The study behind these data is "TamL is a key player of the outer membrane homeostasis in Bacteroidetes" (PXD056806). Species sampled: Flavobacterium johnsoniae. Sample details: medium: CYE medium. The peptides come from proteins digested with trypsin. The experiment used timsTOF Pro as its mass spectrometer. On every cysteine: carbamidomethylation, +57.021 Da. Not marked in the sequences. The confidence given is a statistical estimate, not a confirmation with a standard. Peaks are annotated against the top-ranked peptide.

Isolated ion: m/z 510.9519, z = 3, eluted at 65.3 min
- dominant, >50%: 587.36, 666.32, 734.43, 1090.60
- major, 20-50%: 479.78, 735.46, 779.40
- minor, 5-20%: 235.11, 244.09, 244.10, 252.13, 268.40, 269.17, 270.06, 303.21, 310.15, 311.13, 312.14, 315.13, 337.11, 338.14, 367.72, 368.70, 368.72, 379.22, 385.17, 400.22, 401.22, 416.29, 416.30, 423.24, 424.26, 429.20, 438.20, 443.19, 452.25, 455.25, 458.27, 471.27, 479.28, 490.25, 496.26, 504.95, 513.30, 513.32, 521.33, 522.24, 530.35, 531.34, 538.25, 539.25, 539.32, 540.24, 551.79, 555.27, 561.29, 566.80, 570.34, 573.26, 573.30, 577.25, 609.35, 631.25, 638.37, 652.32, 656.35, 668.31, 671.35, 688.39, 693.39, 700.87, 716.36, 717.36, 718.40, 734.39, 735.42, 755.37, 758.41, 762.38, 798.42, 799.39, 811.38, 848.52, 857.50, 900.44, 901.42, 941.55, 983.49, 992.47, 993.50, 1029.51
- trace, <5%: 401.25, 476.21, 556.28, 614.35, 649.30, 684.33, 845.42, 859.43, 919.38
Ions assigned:
  303.21 y2
  310.15 b3-H2O
  311.13 b3-NH3
  367.72 y6^2
  416.30 y3
  423.24 b4-H2O
  424.26 y7^2
  479.78 y8-NH3^2
  504.95 parent-H2O^3
  513.32 y4-NH3
  530.35 y4
  539.25 b5-NH3
  556.28 b5
  570.34 y5-NH3
  587.36 y5
  666.32 b6-H2O
  684.33 b6
  693.39 y12-NH3^2
  734.43 y6
  779.40 b7-H2O
  983.49 b9-H2O
  1090.60 y9
Candidate sequences:
#1 QQALDQIFGNLKR (high, 99%)
Modified residues: none; Explained intensity: 46%; Neutral mass: 1529.834 Da; Residues whose order the peaks leave open: Q1-L4, K12-R13